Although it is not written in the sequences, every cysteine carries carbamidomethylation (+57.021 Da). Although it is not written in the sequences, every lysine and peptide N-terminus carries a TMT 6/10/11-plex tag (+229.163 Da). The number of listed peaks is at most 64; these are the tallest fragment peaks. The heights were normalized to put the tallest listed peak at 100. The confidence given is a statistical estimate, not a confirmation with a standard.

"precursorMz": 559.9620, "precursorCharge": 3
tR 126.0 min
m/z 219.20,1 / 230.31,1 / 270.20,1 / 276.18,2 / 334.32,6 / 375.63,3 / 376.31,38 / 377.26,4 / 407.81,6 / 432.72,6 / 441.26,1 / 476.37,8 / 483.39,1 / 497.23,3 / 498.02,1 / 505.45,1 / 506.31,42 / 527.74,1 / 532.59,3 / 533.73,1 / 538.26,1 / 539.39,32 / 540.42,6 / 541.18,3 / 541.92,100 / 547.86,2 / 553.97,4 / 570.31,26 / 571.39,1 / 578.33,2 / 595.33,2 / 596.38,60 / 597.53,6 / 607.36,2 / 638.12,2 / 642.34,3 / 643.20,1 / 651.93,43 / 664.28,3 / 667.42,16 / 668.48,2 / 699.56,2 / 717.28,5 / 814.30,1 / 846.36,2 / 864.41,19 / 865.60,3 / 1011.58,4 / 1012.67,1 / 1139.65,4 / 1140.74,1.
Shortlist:
1. MDPSGFFAGYK, 0.99
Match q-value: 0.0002
Ions assigned:
| m/z | ion |
|---|---|
| 541.92 | b8²⁺ |
| 596.38 | y3 |
| 651.93 | b10²⁺ |
| 506.31 | b7²⁺ |
| 376.31 | y1 |
| 539.39 | y2 |
| 570.31 | b9²⁺ |
| 864.41 | b6 |
| 667.42 | y4 |
| 476.37 | b2 |
| 597.53 | y3 M+1 |
| 334.32 | y4²⁺ |
| 432.72 | b6²⁺ |
| 407.81 | y5²⁺ |
| 540.42 | y2 M+1 |
| 717.28 | b5 |
| 1139.65 | b9 |
| 1011.58 | b7 |
| 377.26 | y1 M+1 |
| 642.34 | b4-H2O |
| 865.60 | b6 M+1 |
| 497.23 | b7-H2O²⁺ |
| 846.36 | b6-H2O |
| 668.48 | y4 M+1 |
| 643.20 | b4-H2O M+1 |
| 1140.74 | b9 M+1 |
| 1012.67 | b7 M+1 |

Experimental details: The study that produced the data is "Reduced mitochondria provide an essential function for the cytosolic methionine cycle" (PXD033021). This sample is of Paratrimastix pyriformis origin. Digestion protease: trypsin. The mass spectrometer used was Orbitrap Fusion, with CID as the fragmentation method. Expect fragment mass errors of up to 0.5 m/z.